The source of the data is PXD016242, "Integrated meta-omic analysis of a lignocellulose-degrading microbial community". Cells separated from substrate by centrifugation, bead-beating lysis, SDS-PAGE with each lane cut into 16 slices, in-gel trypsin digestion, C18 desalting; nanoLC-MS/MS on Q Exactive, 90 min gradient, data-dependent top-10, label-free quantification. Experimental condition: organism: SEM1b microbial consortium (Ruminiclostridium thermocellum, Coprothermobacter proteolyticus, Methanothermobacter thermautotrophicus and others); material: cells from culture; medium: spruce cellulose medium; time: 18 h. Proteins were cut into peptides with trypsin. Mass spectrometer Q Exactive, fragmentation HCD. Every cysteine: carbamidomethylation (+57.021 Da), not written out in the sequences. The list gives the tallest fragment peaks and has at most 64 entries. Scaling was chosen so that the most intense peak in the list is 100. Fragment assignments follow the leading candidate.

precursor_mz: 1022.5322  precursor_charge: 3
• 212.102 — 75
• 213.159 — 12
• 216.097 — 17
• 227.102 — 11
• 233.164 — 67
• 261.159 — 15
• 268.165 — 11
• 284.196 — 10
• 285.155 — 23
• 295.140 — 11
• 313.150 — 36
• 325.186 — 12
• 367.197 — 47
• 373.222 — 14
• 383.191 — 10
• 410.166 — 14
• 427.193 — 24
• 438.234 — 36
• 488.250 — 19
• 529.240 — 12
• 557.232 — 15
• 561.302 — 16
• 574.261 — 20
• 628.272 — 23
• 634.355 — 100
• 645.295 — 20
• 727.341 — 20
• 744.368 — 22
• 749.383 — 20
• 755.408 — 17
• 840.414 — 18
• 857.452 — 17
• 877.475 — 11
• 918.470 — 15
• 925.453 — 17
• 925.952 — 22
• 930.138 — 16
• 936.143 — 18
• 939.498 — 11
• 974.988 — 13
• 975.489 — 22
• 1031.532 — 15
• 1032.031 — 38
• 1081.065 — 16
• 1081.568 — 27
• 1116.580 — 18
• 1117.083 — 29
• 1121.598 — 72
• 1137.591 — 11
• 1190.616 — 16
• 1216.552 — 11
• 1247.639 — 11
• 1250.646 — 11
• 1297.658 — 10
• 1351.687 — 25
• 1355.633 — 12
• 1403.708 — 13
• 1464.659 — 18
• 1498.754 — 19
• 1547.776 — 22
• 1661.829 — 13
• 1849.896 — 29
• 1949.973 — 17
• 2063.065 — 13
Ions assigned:
ion	m/z
y3	367.197
y4	438.234
y6	634.355
y7	749.383
y8	877.475
y10	1121.598
y10²⁺	561.302
y11	1250.646
y12	1351.687
y13	1498.754
y14	1661.829
y16	1849.896
y16²⁺	925.453
y17²⁺	974.988
y18²⁺	1031.532
y19²⁺	1081.065
y20²⁺	1116.580
y23²⁺	1297.658
b2	261.159
a2	233.164
internal PN	212.102
internal VL	213.159
internal NT	216.097
internal EP	227.102
internal PVA	268.165
internal AVL	284.196
internal PNT-H2O	295.140
internal PNT	313.150
internal LPN	325.186
internal PFK	373.222
internal DPVA	383.191
internal PNTN	427.193
internal PFKD	488.250
internal PNTNF	574.261
internal PNTNFA	645.295
y16²⁺ M+1	925.952
y17²⁺ M+1	975.489
y19²⁺ M+1	1081.568
y20²⁺ M+1	1117.083
Possible identities:
1. FLPNTNFAVLVSTYFTEPFKDPVAYGK [0.90]
PTMs: none | Chemical formula: C148H213N31O40 | Calculated monoisotopic mass: 3064.5586 Da | Mass error: +5.3 ppm | Explained intensity: 70% | Backbone bonds with an ion: 17 of 26 | Neutral mass: 3064.575 Da | Stretches of unproven order: F1-L2, P3-N4, T5-F7, S12-T13, P18-F19, P22-V23, Y25-K27